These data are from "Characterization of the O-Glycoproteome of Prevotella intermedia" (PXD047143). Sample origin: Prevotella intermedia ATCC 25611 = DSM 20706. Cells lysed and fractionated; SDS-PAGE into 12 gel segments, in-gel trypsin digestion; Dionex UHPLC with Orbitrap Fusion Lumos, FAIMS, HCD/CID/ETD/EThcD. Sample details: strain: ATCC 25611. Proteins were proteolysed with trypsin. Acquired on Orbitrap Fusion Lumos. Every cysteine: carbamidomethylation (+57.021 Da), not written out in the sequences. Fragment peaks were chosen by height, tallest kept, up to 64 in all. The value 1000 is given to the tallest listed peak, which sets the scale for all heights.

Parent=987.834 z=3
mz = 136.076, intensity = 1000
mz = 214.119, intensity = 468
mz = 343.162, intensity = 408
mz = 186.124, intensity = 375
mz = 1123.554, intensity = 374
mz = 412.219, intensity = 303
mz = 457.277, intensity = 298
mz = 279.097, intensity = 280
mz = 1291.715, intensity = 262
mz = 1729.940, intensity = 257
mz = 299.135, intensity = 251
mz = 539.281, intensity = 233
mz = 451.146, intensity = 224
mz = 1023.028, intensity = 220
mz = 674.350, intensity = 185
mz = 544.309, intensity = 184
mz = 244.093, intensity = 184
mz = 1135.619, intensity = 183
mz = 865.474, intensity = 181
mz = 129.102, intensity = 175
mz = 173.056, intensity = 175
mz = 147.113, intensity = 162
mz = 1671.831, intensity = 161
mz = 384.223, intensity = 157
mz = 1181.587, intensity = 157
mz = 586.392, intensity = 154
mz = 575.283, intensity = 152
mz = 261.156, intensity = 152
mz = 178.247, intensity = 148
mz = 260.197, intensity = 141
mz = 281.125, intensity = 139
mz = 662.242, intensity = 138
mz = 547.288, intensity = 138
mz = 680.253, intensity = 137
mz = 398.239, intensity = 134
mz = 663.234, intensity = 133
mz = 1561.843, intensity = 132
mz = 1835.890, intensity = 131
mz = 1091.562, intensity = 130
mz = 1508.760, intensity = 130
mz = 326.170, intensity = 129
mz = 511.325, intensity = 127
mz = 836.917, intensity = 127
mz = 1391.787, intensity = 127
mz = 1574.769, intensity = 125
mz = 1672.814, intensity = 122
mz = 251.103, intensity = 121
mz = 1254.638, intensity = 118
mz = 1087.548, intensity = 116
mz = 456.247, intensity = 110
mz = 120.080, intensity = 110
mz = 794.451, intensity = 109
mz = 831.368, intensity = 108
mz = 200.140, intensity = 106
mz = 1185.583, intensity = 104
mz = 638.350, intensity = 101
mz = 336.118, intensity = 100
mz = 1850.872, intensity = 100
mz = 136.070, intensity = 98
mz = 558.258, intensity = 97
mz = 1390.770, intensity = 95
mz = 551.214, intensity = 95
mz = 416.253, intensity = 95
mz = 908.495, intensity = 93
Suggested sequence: NVELTVFDGPCPAGNVGVQVNHLSPVNK
Confidence in the match: 0.99
PTMs: only the fixed ones
Formula: C129H205N37O41S
Theoretical neutral mass: 2960.4814 Da
Protein: Na(+)-translocating NADH-quinone reductase subunit A (nqrA, A0A2M8TJM8)
Stretches of unproven order: N1-V2, T5-C11, P12-A13, G14-N15, G17-V18, Q19-V20, H22-L23, P25-V26
Fragment ions: imm F = 120.080, y1-H2O = 129.102, y1 = 147.113, a2 = 186.124, b2 = 214.119, y2 = 261.156, b3 = 343.162, int VGVQ = 384.223, b4 = 456.247, y4 = 457.277, b5-H2O = 539.281, y5 = 544.309, b6-H2O = 638.350, y7 = 794.451, y17(2+) = 865.474, y8 = 908.495, y10 = 1135.619, y12 = 1291.715, y13 = 1390.770, y15 = 1561.843, y17 = 1729.940